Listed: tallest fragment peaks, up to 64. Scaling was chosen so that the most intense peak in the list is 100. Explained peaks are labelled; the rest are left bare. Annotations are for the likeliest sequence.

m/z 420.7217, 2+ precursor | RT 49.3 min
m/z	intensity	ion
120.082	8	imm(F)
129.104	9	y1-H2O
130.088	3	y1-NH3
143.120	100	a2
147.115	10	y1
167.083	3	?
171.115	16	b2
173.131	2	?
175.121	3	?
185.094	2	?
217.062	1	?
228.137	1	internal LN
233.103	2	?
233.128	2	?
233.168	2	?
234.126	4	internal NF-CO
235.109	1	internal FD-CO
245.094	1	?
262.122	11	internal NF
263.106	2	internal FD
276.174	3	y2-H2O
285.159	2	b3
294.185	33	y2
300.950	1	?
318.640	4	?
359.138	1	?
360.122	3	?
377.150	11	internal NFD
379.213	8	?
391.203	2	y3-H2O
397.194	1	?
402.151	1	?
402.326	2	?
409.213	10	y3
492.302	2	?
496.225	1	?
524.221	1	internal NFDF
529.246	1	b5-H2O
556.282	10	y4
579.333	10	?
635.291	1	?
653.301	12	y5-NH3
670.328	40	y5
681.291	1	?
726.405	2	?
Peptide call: GLNFDFK (secure)
Mods: none | Chemical formula: C40H57N9O11 | Theoretical neutral mass: 839.4178 Da | Error: +13.2 ppm | Cleavages seen: 5 of 6 | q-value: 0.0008 | Neutral mass: 839.429 Da

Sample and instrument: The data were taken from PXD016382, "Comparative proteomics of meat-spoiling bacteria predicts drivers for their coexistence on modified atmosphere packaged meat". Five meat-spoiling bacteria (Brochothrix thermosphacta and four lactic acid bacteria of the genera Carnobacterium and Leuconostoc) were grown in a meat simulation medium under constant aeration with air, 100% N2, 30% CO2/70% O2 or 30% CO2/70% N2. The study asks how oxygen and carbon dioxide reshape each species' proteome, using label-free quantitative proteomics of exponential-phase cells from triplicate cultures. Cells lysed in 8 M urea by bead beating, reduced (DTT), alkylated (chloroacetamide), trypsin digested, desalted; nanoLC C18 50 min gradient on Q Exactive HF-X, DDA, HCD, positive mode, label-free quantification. Experimental condition: material: bacterial cells; medium: meat simulation medium; time: exponential growth phase. The sample was digested using trypsin. MS2 spectra: HCD, acquired on Q Exactive HF-X.